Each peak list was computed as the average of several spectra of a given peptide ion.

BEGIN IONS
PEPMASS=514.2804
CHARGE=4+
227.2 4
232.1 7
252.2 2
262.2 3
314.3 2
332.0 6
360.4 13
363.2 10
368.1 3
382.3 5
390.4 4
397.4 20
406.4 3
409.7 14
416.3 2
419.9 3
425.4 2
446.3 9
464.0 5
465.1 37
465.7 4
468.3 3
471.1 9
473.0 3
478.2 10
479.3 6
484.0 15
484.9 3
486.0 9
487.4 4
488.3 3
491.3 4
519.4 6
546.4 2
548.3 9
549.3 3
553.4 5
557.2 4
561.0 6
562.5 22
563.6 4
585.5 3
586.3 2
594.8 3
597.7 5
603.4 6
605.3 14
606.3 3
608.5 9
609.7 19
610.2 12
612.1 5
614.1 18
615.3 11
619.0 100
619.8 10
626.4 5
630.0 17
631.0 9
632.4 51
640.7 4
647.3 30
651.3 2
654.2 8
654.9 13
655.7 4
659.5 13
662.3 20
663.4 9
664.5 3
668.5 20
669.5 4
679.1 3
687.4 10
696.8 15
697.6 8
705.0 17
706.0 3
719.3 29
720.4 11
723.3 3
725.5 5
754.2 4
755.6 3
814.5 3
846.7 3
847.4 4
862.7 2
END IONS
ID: TLC(cam)PSLRPVVIVGGGGQMGR (confidence 0.99)
Monoisotopic mass: 2053.0925 Da; Intensity explained: 40%; Taxon: Escherichia coli; Order taken from the database: T1-V10, G19-R20
Peak annotations: {"619.0": "b11++", "719.3": "y8+", "562.5": "b10++", "662.3": "y7+", "668.5": "b12++", "614.1": "y13++ or y18+++", "696.8": "b13++", "409.7": "y9++", "605.3": "y6+", "360.4": "y8++", "659.5": "b12-H2O++", "720.4": "y8+ isotope", "363.2": "y3+", "663.4": "y7+ isotope", "548.3": "y5+", "232.1": "y2+", "491.3": "y4+", "606.3": "y6+ isotope", "549.3": "y5+ isotope"}

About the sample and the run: Material from Escherichia coli was analysed. Fragmentation | CID. The fragment scans are low resolution (about ±0.5 m/z).